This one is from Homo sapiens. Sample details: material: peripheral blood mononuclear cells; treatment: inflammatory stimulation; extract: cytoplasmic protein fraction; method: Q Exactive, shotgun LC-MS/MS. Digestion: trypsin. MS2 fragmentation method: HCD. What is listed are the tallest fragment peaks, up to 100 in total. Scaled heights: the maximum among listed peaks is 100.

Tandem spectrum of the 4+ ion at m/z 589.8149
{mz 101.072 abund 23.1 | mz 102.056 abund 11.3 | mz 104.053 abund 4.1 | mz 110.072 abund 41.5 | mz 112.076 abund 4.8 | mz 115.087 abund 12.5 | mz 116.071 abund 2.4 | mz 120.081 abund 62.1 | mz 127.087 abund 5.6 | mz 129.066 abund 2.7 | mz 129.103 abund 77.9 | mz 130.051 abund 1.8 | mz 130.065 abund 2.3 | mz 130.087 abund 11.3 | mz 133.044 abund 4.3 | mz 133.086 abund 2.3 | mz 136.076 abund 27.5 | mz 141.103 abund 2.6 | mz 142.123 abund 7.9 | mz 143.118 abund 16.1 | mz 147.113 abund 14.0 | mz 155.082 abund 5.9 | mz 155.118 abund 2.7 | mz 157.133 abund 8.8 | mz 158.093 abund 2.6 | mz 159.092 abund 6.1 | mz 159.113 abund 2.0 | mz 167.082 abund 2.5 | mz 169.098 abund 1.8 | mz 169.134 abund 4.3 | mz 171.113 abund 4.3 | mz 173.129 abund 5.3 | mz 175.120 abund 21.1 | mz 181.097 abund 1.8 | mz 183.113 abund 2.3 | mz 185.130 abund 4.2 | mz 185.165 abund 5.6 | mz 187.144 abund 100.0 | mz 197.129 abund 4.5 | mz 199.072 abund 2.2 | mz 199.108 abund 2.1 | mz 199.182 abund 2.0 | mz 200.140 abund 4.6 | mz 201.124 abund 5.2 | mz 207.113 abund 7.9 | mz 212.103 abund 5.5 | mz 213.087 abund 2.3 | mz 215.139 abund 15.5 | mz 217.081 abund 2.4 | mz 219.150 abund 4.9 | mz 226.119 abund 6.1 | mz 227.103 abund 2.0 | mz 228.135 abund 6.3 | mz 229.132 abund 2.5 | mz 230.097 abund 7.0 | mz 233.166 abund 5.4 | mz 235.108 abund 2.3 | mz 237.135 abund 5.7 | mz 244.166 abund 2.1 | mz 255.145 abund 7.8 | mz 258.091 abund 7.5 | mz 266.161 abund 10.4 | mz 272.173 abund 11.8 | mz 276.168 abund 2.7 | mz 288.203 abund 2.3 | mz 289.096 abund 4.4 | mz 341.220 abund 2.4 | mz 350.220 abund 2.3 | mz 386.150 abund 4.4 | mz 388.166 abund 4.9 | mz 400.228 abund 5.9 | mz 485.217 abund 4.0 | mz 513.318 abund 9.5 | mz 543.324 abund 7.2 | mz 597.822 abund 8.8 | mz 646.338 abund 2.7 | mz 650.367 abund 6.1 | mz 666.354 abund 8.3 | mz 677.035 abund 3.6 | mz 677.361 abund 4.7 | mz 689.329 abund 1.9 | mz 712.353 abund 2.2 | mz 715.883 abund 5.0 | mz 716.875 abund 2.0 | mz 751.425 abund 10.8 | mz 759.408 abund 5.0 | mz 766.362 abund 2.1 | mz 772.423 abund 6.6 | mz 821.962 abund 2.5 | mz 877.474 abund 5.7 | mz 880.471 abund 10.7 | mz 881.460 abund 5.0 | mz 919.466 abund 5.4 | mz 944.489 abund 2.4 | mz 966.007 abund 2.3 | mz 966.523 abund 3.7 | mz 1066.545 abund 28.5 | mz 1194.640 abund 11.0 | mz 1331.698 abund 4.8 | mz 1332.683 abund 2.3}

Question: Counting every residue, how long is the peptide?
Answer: Number of residues: 20.

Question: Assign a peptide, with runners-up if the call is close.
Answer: TIGGPC(cam)QVIVHKWETHLQPR - 0.99

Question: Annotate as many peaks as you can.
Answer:
- y1, 175.120
- y2, 272.173
- y3, 400.228
- y4, 513.318
- y5, 650.367
- y6, 751.425
- y7, 880.471
- y8, 1066.545
- y9, 1194.640
- y9++, 597.822
- y10, 1331.698
- y10++, 666.354
- y11++, 715.883
- y12++, 772.423
- y13++, 821.962
- y15++, 966.007
- b2, 215.139
- y1-NH3, 158.093
- y2-NH3, 255.145
- y14-NH3++, 877.474
- b2-H2O, 197.129
- a2, 187.144
- a3, 244.166
- int(GGP), 212.103
- int(IGG), 228.135
- int(QVI), 341.220
- int(IVH), 350.220
- int(PC(cam)Q), 386.150
- int(C(cam)QV), 388.166
- int(PC(cam)QV), 485.217
- imm. Q, 101.072
- imm. E, 102.056
- imm. H, 110.072
- imm. C(cam), 133.044
- imm. W, 159.092